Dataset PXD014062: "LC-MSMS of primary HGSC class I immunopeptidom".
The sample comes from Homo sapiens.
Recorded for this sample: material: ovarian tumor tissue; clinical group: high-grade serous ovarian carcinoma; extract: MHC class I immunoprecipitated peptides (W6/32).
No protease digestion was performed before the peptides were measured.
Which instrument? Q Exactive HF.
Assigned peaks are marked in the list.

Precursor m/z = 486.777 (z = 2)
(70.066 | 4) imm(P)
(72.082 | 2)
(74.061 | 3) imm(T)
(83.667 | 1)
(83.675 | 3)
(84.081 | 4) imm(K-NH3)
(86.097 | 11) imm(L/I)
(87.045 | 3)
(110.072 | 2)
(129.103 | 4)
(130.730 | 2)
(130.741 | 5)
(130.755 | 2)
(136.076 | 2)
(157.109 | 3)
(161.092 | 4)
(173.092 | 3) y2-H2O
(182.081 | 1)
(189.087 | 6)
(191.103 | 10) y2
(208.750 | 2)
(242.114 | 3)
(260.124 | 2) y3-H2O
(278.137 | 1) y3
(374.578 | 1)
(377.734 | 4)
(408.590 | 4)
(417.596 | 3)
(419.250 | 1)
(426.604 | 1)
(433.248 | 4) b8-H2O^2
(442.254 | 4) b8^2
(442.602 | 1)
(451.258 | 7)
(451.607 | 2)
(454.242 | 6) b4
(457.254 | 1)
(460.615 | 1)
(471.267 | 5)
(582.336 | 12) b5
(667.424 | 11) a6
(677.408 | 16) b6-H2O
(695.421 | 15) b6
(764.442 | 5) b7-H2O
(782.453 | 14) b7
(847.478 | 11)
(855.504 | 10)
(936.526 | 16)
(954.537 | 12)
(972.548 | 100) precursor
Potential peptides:
#1 RPAEKLSTA (confidence 99%)
Chemical formula: C41H73N13O14; Share of listed intensity explained: 64%; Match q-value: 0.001; Protein: Mitochondrial pyruvate carrier 2 (MPC2, O95563); Order not shown by the fragments: R1-E4